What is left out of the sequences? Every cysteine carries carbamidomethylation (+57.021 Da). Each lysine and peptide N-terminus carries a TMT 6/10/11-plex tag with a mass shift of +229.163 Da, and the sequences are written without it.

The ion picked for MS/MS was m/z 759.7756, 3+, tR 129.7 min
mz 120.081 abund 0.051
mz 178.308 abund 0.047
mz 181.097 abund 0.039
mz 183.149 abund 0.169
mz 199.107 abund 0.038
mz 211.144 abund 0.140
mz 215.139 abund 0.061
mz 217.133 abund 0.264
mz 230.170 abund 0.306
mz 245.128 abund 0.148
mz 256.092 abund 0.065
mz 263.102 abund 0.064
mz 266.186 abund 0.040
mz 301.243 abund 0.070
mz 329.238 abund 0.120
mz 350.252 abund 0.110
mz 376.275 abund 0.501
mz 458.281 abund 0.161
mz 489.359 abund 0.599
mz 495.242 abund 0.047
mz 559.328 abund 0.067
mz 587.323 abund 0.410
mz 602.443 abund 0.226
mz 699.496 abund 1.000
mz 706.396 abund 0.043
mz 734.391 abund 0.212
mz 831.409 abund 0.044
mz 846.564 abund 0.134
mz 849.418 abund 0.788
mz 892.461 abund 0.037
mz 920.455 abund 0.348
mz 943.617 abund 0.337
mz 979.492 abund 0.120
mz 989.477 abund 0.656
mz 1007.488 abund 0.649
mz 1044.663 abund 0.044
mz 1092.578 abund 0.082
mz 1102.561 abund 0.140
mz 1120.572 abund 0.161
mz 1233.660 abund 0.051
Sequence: VEEFDASLLTPFPLLK
Confidence in the match: firm
Mods: only the fixed ones | Elemental formula: C103[13C]8H175N19[15N]2O29 | Precursor error: -1.1 ppm | Intensity explained: 98% | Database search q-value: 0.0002 | Termini: one end was not made by the enzyme
Fragment matches:
imm. F	120.08
internal TP-H2O	181.10
internal PL-CO	183.15
internal TP	199.11
internal PL	211.14
internal LT	215.14
internal PF-CO	217.13
cleaved tag	230.17
internal PF	245.13
internal FD	263.10
a1	301.24
b1	329.24
y4^2	350.25
y1	376.28
b2	458.28
y2	489.36
a3	559.33
b3	587.32
y3	602.44
y4	699.50
a4	706.40
b4	734.39
b5-H2O	831.41
y5	846.56
b5	849.42
a6	892.46
b6	920.46
y6	943.62
a7	979.49
b7-H2O	989.48
b7	1007.49
y7	1044.66
a8	1092.58
b8-H2O	1102.56
b8	1120.57
b9	1233.66

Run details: Sample organism: Mus musculus. Conditions of this sample: material: jejunal tissue. enzyme=trypsin. Run on Orbitrap Fusion Lumos, fragmented with HCD.